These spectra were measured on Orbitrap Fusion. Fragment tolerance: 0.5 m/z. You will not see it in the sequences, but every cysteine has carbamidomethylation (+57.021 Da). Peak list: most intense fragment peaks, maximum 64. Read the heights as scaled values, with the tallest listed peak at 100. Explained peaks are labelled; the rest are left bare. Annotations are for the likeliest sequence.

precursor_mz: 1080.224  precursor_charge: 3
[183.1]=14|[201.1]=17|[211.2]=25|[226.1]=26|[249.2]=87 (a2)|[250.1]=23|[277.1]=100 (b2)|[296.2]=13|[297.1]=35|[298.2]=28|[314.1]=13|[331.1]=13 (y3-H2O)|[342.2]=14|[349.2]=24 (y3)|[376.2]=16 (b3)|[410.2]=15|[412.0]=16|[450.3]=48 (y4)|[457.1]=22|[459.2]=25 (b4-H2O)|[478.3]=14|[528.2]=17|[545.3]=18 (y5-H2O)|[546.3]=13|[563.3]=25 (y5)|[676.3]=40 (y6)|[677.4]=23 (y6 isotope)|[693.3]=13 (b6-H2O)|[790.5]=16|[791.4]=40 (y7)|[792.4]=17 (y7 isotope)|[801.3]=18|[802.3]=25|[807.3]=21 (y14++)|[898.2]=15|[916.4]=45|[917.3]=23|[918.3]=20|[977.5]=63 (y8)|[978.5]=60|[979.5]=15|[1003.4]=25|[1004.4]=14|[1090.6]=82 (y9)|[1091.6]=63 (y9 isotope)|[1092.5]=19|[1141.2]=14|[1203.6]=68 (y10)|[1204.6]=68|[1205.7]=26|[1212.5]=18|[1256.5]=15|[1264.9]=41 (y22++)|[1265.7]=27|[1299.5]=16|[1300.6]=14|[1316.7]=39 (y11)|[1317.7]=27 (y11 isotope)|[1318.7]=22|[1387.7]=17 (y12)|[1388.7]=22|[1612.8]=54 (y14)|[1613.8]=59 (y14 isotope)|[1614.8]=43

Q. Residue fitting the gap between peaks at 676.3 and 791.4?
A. The difference is 115.1, which corresponds to aspartate (D), residue mass 115.0.

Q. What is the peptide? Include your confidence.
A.
1. YLVTFSPLMDTQDDPQAIIIWDILTGHK[Label:13C(6)15N(2)]: firm, 99%

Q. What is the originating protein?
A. Eukaryotic translation initiation factor 3 subunit B (EIF3B, P55884), residues 387 to 414.

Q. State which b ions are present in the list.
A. b2 and b3.